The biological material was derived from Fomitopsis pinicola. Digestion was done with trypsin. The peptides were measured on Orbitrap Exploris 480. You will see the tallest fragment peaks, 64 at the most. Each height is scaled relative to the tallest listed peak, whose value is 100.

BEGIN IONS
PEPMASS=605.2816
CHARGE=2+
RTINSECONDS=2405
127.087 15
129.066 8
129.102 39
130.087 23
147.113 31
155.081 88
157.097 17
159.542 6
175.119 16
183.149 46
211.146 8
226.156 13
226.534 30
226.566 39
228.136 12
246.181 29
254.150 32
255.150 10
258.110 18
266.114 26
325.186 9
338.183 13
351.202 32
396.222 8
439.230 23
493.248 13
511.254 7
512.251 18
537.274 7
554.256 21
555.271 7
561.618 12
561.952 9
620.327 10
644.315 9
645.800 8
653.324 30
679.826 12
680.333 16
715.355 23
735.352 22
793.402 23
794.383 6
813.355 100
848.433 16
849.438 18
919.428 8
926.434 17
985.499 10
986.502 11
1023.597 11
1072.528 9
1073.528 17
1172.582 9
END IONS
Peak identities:
175.119,y1 +R
338.183,y2 +Y
439.230,y3 +T
554.256,y4 +D
653.324,y5 +V
813.355,y6 +C[Carbamidomethyl]
926.434,y7 +I
512.251,y8++ +P
266.114,b3-H2O
Assignment: EGPIC[Carbamidomethyl]VDTYR
P(correct): 99%
Theoretical neutral mass: 1208.5496 Da
Error: -0.8 ppm
Intensity explained: 25%
Bonds covered: 8 of 9
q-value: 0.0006
Precursor neutral mass: 1208.549 Da
Order not fixed by the main ion series: E1-G2
Probable second peptide in the scan: GAPGVAADVSHIDSASEVK (3+, m/z 603.97): b2 129.066, y1 147.113, y2 246.181, y6 620.327, y7 735.352, y8 848.433, y9 985.499, y10 1072.528